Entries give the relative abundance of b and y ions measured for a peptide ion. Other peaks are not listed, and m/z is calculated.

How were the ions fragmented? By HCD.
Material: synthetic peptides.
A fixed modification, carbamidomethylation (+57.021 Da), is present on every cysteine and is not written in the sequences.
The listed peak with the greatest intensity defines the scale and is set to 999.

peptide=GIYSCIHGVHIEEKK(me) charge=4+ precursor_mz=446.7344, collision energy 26
161.128 50 y1
171.113 120 b2
289.223 100 y2
330.700 20 y5++
399.229 40 y6++
418.266 20 y3
455.243 90 y11+++
477.274 80 y8++
484.254 320 y12+++
538.608 999 y13+++
545.804 230 y9++
547.309 50 y4
602.346 110 y10++
660.393 40 y5
682.361 250 y11++
725.877 350 y12++
797.452 30 y6
953.541 40 y8
1090.600 10 y9

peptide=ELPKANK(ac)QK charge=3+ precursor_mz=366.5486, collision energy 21
243.134 10 b2
280.164 20 y4++
379.730 80 y6++
428.256 999 y7++
445.277 10 y3
559.320 10 y4
630.357 60 y5
758.452 10 y6

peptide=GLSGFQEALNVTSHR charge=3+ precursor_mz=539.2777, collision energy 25
171.113 130 b2
258.145 30 b3
399.210 30 y3
500.258 80 y4
513.770 20 y9++
577.799 90 y10++
599.326 20 y5
651.333 80 y11++
679.844 190 y12++
713.369 90 y6
723.360 999 y13++
826.453 40 y7
897.490 40 y8
1026.533 30 y9

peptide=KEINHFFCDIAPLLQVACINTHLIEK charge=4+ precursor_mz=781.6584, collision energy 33
147.113 250 y1
258.145 125 b2
276.155 125 y2
371.229 62 b3
385.203 104 b6++
389.239 146 y3
458.737 83 b7++
502.324 125 y4
538.753 104 b8++
583.662 83 y15+++
596.266 999 b9++
599.816 104 y10++
622.331 229 b5
639.382 83 y5
649.350 104 y11++
652.808 250 b10++
688.327 666 b11++
736.853 208 b12++
769.399 166 b6
769.922 104 y13++
793.395 458 b13++
826.464 146 y14++
849.937 125 b14++
854.473 354 y7
874.990 375 y15++
916.468 146 b7
963.501 83 b16++
967.557 270 y8
1104.579 83 y19++
1127.588 395 y9
1191.525 208 b9
1198.625 791 y10
1297.693 354 y11
1304.609 104 b10
1375.646 333 b11
1425.752 166 y12

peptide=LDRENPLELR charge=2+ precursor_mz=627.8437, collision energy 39
175.119 869 y1
229.118 100 b2
288.203 999 y2
314.195 20 y5++
314.656 70 b5++
363.182 150 b6++
385.219 160 b3
417.246 90 y3
419.725 20 b7++
513.788 440 y8++
530.330 50 y4
571.302 50 y9++
627.382 709 y5
725.358 50 b6
741.425 210 y6
838.442 140 b7
870.468 230 y7
967.484 430 b8
1080.568 40 b9

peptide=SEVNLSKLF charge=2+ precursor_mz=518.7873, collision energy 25
166.086 350 y1
217.082 999 b2
279.170 130 y2
316.150 210 b3
361.216 20 y6++
379.706 40 b7++
407.265 90 y3
410.750 230 y7++
430.193 100 b4
436.248 20 b8++
475.271 20 y8++
494.297 380 y4
543.277 140 b5
607.381 260 y5
630.309 70 b6
721.424 659 y6
758.404 110 b7
820.493 549 y7
871.488 280 b8

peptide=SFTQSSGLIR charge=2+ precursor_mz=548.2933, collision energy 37
175.119 310 y1
235.108 320 b2
288.203 90 y2
336.155 70 b3
401.287 40 y3
458.309 230 y4
545.341 350 y5
632.373 999 y6
760.431 410 y7
861.479 699 y8

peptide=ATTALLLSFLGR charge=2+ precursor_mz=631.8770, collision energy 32
173.092 150 b2
175.119 50 y1
232.140 110 y2
274.140 70 b3
345.177 150 b4
345.224 60 y3
458.261 120 b5
492.293 210 y4
571.345 70 b6
579.325 699 y5
692.409 939 y6
805.493 999 y7
918.577 549 y8
989.614 230 y9
1090.662 180 y10